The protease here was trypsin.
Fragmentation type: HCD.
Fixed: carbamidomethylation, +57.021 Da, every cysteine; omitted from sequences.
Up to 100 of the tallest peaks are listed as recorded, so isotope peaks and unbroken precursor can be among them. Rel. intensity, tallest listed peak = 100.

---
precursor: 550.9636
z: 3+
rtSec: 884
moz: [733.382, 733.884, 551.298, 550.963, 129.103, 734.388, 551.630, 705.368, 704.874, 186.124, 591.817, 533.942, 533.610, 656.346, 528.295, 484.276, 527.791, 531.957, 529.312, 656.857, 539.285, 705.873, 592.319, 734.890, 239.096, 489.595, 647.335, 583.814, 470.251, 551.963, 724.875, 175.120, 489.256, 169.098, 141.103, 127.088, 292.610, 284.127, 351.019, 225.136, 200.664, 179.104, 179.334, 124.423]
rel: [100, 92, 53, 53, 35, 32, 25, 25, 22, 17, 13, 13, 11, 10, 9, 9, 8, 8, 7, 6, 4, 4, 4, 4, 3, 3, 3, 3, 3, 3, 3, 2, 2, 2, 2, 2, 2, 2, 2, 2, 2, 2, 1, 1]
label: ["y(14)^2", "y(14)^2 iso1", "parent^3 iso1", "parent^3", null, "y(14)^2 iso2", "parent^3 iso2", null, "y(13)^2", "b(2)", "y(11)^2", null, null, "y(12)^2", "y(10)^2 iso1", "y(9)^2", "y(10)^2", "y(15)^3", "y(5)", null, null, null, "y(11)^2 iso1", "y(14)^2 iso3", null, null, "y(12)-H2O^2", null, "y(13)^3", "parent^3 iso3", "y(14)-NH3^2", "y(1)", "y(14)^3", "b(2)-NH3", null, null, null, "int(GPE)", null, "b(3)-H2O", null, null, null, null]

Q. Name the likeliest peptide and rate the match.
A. GKGPEQSPQGRPVGTR [99%]